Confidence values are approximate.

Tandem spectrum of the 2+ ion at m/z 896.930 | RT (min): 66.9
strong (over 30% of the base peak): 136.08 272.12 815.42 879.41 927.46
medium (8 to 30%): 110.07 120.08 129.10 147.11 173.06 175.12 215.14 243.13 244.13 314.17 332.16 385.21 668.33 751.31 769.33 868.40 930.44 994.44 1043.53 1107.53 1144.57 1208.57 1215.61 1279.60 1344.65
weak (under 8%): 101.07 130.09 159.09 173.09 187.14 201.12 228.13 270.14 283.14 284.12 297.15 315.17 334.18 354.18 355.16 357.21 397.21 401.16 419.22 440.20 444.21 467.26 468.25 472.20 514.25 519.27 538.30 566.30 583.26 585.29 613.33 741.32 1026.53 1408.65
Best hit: DGVIEATLDPAQNFM(ox)R (confidence 99%)
PTMs: oxidation on M15
Theoretical neutral mass: 1791.8461 Da
Bond coverage: 10 of 15
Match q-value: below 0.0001
Source protein: Probable 26S proteasome non-ATPase regulatory subunit 3 (Rpn3, P25161)
Protein's organism: Drosophila melanogaster
Residues the ladder does not order: D1-G2, P10-Q12, N13-M15
Annotation:
mz,ion
815.42,y(7)-CH4SO
272.12,b(3)
879.41,y(7)
930.44,y(8)-CH4SO
244.13,a(3)
994.44,y(8)
385.21,b(4)
1144.57,y(10)-CH4SO
1215.61,y(11)-CH4SO
120.08,immonium F
175.12,y(1)
1208.57,y(10)
1344.65,y(12)-CH4SO
1043.53,y(9)-CH4SO
1279.60,y(11)
1107.53,y(9)
668.33,b(7)-H2O
314.17,int(IEA)
173.06,b(2)
514.25,b(5)
397.21,int(LDPA)
585.29,b(6)
583.26,y(4)
101.07,immonium Q
284.12,int(DPA)
1408.65,y(12)
519.27,y(4)-CH4SO
297.15,int(PAQ)
357.21,a(4)

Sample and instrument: Species: Drosophila melanogaster. The enzyme used for digestion was trypsin. For these measurements the instrument was Q Exactive and fragmentation was done by HCD.